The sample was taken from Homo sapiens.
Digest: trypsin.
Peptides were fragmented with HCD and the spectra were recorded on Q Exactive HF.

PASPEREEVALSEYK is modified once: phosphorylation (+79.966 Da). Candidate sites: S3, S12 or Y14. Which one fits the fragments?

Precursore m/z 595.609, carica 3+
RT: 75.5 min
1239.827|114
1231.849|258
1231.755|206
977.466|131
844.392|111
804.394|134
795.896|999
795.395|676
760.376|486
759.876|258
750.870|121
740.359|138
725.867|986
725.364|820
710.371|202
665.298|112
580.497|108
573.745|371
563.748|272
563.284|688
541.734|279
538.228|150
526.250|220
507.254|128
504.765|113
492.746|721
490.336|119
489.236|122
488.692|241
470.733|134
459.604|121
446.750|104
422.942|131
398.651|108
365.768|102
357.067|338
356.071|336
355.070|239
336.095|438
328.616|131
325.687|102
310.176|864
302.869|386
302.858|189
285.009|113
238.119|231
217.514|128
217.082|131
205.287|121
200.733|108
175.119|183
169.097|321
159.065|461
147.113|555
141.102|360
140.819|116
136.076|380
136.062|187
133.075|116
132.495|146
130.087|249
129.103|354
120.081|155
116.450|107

Site assignment: S3 (PAS(ph)PEREEVALSEYK). b3 at 336.095, b10++ at 573.745 and y12++ at 725.364 can be explained by S3 but not by S12. Ion evidence (y2 at 310.176, b3 at 336.095 and y12++ at 725.364) fits S3, not Y14.

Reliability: secure, 99%
Fragment ions: 129.103 y1-H2O, 130.087 y1-NH3, 136.076 imm. Y, 141.102 a2, 147.113 y1, 169.097 b2, 238.119 b3-H3PO4, 310.176 y2, 336.095 b3, 488.692 b8++, 489.236 b9-H3PO4++, 526.250 y4, 538.228 b9++, 573.745 b10++, 710.371 y6, 725.364 y12++, 725.867 y12++ M+1, 740.359 internal-PEREEV, 759.876 y13-H3PO4++, 795.395 y14-H3PO4++, 795.896 y14-H3PO4++ M+1, 977.466 b9-H3PO4